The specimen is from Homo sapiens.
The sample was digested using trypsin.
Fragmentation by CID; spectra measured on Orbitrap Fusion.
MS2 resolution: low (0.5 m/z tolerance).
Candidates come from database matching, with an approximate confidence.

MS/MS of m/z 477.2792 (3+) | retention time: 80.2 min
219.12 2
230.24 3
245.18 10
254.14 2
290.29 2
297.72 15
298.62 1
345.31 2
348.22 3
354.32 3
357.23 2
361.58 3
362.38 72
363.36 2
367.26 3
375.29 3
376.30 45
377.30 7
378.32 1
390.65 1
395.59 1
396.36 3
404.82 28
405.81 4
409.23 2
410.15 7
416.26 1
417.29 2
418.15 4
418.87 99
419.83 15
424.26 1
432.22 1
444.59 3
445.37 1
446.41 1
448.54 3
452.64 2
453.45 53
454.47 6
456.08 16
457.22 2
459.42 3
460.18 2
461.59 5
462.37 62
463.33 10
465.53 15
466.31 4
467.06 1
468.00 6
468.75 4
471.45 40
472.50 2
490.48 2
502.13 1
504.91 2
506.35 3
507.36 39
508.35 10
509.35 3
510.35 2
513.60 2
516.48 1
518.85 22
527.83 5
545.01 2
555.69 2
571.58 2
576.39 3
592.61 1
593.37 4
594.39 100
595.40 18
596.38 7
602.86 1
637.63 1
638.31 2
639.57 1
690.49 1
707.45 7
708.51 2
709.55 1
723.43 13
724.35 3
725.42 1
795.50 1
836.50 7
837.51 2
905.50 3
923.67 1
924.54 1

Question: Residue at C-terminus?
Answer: Lysine, K.

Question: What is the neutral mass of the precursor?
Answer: 1428.816 Da [(m/z − 1.00728) × 3].

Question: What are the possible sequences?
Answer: (tmt)-HINELSMK(tmt)
Confidence: confident

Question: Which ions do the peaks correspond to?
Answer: 376.30 y1, 507.36 y2, 254.14 y2^2, 707.45 y4, 354.32 y4^2, 367.26 b1, 723.43 b4, 362.38 b4^2, 527.83 b7^2, 905.50 b6-18, 453.45 b6-18^2, 518.85 b7-18^2, 297.72 b3^2 or y3^2, 418.87 y5^2 or b5^2, 462.37 b6^2 or b2-18, 594.39 y3 or b3, 471.45 precursor-18^3, 377.30 y1+i, 508.35 y2+i, 708.51 y4+i, 724.35 b4+i

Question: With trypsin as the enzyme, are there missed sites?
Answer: Missed cleavages: none.

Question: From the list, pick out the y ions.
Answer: y1, y2 and y4.

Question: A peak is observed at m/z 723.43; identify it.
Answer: At m/z 723.43 the ion is b4, which denotes the first 4 residues (HINE), charge 1+.

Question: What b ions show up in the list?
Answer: b1, b4 and b7.